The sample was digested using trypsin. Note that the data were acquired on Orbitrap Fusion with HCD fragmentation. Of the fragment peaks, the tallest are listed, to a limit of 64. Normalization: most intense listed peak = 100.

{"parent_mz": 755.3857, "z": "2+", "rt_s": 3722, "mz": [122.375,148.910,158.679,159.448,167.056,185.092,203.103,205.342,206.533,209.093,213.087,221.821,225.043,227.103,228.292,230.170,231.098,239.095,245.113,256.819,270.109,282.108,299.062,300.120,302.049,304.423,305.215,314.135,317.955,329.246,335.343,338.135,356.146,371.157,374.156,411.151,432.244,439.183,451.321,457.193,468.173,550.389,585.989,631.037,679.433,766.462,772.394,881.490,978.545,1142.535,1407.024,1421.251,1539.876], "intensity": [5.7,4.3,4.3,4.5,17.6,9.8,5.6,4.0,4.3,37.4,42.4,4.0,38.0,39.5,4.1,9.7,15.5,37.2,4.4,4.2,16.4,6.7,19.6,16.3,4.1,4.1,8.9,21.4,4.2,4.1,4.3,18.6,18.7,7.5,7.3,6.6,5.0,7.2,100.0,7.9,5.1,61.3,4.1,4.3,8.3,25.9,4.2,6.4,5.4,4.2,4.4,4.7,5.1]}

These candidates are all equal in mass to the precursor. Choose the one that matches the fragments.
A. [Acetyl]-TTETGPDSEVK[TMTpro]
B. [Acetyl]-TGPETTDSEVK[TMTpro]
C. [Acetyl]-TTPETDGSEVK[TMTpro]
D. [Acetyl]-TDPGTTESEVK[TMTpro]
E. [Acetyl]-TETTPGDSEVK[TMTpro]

Choose A, [Acetyl]-TTETGPDSEVK[TMTpro]. Ion types: b and y; matched: 8 for A, 5 for B, 5 for C, 5 for D and 6 for E.

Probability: 99%
Identified fragments:
227.103 b(2)-H2O
245.113 b(2)
270.109 int GPD
282.108 int PDS-H2O
300.120 int PDS
305.215 whole tag
356.146 b(3)-H2O
371.157 int TGPD
374.156 b(3)
432.244 y(5)-H2O(2+)
451.321 y(1)
457.193 b(4)-H2O
550.389 y(2)
679.433 y(3)
766.462 y(4)
881.490 y(5)
978.545 y(6)